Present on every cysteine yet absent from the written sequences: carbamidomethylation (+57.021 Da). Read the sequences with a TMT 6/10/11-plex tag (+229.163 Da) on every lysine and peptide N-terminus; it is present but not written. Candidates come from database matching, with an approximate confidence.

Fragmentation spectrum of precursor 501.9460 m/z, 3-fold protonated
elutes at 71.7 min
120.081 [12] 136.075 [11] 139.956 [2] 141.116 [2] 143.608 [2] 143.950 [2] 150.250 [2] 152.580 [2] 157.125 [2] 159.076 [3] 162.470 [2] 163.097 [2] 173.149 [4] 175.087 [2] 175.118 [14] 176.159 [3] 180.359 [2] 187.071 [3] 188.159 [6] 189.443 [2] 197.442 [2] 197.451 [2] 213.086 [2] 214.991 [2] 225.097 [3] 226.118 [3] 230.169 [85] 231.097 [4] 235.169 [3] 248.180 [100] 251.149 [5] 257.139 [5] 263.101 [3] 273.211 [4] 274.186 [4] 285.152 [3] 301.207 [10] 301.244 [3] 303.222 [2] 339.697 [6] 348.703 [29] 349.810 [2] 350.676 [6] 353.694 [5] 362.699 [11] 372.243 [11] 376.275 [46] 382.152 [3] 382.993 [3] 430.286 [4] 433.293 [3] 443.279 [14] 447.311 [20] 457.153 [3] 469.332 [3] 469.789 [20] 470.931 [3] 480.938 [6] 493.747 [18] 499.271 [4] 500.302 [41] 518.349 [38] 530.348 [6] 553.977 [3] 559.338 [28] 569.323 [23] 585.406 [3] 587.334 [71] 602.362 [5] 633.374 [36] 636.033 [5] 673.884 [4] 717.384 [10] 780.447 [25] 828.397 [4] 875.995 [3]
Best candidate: AAAGSHFDAAK
Estimated probability: 90%
Modifications: only the fixed ones | Chemical formula: C61[13C]8H108N16[15N]2O19 | Calculated monoisotopic mass: 1502.8247 Da | Explained intensity: 61% | Cleavages seen: 10 of 10 | Protein: Protein phosphatase 1 regulatory subunit 35 (PPP1R35, Q8TAP8) | Location: 118-128 | Protein's organism: Homo sapiens | Neutral mass: 1502.816 Da
Labelled peaks: {"230.169": "intact tag", "587.334": "b5", "376.275": "y1", "500.302": "b4", "518.349": "y3", "633.374": "y4", "559.338": "a5", "780.447": "y5", "569.323": "b5-H2O", "447.311": "y2", "493.747": "b8++", "443.279": "b3", "120.081": "imm(F)", "372.243": "b2", "362.699": "b6++", "301.207": "b1", "353.694": "b6-H2O++", "273.211": "a1", "430.286": "y2-NH3", "263.101": "internal FD", "225.097": "internal SH", "187.071": "internal DA", "159.076": "internal DA-CO"}

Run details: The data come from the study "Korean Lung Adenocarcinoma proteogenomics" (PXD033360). Sampled organism(s): Homo sapiens. Enzymatic digestion was performed using trypsin. How were the spectra acquired? On Q Exactive, using HCD.